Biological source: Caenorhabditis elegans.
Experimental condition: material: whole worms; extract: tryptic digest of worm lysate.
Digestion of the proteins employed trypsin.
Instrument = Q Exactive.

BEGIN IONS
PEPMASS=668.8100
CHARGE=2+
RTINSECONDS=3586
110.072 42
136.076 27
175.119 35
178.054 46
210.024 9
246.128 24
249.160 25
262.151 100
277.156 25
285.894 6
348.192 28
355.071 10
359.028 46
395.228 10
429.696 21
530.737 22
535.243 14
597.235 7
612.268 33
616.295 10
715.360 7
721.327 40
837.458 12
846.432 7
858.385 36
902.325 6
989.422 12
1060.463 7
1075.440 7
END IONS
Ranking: {"IYAMHWASDSR": 0.99}
Molecular formula: C59H85N17O17S
Calculated monoisotopic mass: 1335.6030 Da
Explained intensity: 71%
Bonds covered: 8 of 10
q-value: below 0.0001
From protein: Guanine nucleotide-binding protein subunit beta-1 (gpb-1, P17343)
Protein positions: 58-68
Organism: Caenorhabditis elegans
Order not shown by the fragments: A7-D9
Labelled peaks: 175.119 = y(1), 262.151 = y(2), 535.243 = y(5), 721.327 = y(6), 858.385 = y(7), 429.696 = y(7)^2, 989.422 = y(8), 1060.463 = y(9), 530.737 = y(9)^2, 612.268 = y(10)^2, 277.156 = b(2), 348.192 = b(3), 616.295 = b(5), 249.160 = a(2), 110.072 = imm H, 136.076 = imm Y